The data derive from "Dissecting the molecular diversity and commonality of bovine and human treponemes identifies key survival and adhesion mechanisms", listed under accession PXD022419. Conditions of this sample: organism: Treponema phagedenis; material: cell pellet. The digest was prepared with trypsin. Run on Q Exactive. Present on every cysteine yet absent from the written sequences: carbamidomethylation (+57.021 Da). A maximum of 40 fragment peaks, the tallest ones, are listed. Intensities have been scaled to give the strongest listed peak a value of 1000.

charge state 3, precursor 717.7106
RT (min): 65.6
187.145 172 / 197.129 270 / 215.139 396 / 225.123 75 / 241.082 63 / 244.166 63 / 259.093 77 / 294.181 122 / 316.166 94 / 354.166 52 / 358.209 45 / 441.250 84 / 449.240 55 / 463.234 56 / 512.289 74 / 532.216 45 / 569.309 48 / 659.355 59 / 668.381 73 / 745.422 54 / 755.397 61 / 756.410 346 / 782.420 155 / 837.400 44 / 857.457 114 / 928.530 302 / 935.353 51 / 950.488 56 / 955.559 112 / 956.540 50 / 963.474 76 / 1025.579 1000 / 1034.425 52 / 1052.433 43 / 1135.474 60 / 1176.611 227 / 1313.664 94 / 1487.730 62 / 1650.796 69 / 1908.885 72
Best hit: TIYAVTENAYPPLNFVNPK - very likely, 90%
PTMs: none
Chemical formula: C101H151N23O29
Calculated mass: 2150.1048 Da
Mass error: +2.4 ppm
Intensity explained: 50%
Cleavages seen: 7 of 18
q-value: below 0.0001
What each peak is:
187.145 172 [a2] / 197.129 270 [b2-H2O] / 215.139 396 [b2] / 225.123 75 [?] / 241.082 63 [?] / 244.166 63 [y2] / 259.093 77 [?] / 294.181 122 [?] / 316.166 94 [?] / 354.166 52 [?] / 358.209 45 [y3] / 441.250 84 [?] / 449.240 55 [b4] / 463.234 56 [?] / 512.289 74 [?] / 532.216 45 [?] / 569.309 48 [internal PPLNF] / 659.355 59 [?] / 668.381 73 [internal PPLNFV] / 745.422 54 [?] / 755.397 61 [?] / 756.410 346 [?] / 782.420 155 [?] / 837.400 44 [?] / 857.457 114 [?] / 928.530 302 [y8] / 935.353 51 [?] / 950.488 56 [?] / 955.559 112 [?] / 956.540 50 [?] / 963.474 76 [b9] / 1025.579 1000 [y9] / 1034.425 52 [?] / 1052.433 43 [?] / 1135.474 60 [?] / 1176.611 227 [?] / 1313.664 94 [?] / 1487.730 62 [?] / 1650.796 69 [?] / 1908.885 72 [?]
Probable second peptide in the scan: EIEEYSSHGYVTPFAFFK (3+, m/z 717.68): y2 294.181, y3 441.250, y4 512.289, y5 659.355, y6 756.410, y7 857.457, y10 1176.611, y11 1313.664, y13 1487.730, y14 1650.796, y16 1908.885